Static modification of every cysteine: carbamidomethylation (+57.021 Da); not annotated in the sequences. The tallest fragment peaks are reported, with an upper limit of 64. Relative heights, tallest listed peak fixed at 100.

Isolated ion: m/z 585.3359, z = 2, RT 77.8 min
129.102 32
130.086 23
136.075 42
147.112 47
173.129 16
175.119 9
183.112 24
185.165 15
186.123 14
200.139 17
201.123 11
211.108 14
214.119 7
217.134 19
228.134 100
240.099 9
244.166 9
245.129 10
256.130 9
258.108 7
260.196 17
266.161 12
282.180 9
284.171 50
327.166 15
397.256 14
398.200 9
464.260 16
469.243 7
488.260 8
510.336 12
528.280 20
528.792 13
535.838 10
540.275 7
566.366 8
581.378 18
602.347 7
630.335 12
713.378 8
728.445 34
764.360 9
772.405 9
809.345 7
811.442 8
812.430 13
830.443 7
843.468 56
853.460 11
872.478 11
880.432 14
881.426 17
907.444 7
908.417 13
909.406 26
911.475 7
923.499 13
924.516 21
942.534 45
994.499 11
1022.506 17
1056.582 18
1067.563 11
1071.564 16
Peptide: LNVDFALIHK
Certainty: near certain
Mods: none
Elemental formula: C55H88N14O14
Monoisotopic mass: 1168.6604 Da
Cleavages seen: 9 of 9
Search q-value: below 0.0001
Measured neutral mass: 1168.657 Da
Peaks accounted for: 129.102 y1-H2O; 130.086 y1-NH3; 147.112 y1; 186.123 internal-NV-CO; 200.139 a2; 211.108 b2-NH3; 214.119 internal-NV; 228.134 b2; 266.161 y2-H2O; 284.171 y2; 397.256 y3; 510.336 y4; 528.792 y9++; 581.378 y5; 728.445 y6; 843.468 y7; 924.516 y8-H2O; 942.534 y8; 1056.582 y9

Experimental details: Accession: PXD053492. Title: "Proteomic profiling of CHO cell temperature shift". Material from Cricetulus griseus was analysed. Protease for the digest: trypsin. Fragment spectra were generated by HCD and measured on Orbitrap Eclipse.